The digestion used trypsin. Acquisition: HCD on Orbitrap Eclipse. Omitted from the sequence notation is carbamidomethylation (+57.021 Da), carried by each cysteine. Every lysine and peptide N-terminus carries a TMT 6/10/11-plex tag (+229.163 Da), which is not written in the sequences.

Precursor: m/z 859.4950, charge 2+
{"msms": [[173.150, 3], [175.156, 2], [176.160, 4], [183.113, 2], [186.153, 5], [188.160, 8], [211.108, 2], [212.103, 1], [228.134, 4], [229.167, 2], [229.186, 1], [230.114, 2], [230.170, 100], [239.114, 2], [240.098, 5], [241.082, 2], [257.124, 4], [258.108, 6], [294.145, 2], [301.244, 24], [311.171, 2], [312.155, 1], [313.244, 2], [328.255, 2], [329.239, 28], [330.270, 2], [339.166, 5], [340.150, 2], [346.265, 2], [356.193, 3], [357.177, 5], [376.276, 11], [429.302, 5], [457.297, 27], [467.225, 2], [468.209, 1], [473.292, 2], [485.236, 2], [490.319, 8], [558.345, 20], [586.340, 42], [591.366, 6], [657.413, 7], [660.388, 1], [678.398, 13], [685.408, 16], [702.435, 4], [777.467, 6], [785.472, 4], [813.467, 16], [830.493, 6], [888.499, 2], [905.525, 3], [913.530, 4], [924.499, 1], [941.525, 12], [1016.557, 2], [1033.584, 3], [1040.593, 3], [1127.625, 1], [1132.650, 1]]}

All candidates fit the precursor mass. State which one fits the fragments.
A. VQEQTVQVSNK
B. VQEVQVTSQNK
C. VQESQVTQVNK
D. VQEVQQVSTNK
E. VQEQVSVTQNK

Candidate D: VQEVQQVSTNK.

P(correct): 99%
Peak assignments:
m/z 376.276: y1 +K
m/z 490.319: y2 +N
m/z 591.366: y3 +T
m/z 678.398: y4 +S
m/z 777.467: y5 +V
m/z 905.525: y6 +Q
m/z 1033.584: y7 +Q
m/z 1132.650: y8 +V
m/z 329.239: b1 +V
m/z 457.297: b2 +Q
m/z 586.340: b3 +E
m/z 685.408: b4 +V
m/z 813.467: b5 +Q
m/z 941.525: b6 +Q
m/z 1040.593: b7 +V
m/z 1127.625: b8 +S
m/z 473.292: y2-NH3
m/z 660.388: y4-H2O
m/z 888.499: y6-NH3
m/z 1016.557: y7-NH3
m/z 924.499: b6-NH3
m/z 301.244: a1
m/z 429.302: a2
m/z 558.345: a3
m/z 657.413: a4
m/z 785.472: a5
m/z 913.530: a6
m/z 228.134: int VQ
m/z 230.114: int QE-CO
m/z 240.098: int QE-H2O
m/z 257.124: int QQ
m/z 258.108: int QE
m/z 339.166: int QEV-H2O
m/z 356.193: int VQQ
m/z 357.177: int QEV
m/z 485.236: int QEVQ
m/z 230.170: whole tag